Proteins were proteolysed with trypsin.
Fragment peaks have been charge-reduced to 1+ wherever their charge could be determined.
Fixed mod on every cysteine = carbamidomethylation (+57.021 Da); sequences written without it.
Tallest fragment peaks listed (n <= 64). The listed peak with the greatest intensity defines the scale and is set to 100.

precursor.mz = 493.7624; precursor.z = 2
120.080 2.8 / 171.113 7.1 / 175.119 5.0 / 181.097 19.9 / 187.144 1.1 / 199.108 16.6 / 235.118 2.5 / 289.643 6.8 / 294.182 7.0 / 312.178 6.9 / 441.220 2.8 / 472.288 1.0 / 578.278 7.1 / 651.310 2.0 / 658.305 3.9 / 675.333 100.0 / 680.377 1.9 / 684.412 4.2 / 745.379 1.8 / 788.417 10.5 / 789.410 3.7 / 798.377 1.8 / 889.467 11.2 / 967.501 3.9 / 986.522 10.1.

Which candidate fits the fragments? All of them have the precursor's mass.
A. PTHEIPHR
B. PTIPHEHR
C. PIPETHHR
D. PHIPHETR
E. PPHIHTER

B (PTIPHEHR).

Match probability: 0.99
Peak labels: a2 = 171.113; y1 = 175.119; b2-H2O = 181.097; b2 = 199.108; int PH = 235.118; y4^2+ = 289.643; b3-H2O = 294.182; y2 = 312.178; y3 = 441.220; y4 = 578.278; y5-NH3 = 658.305; y6 = 788.417; y7 = 889.467; precursor = 986.522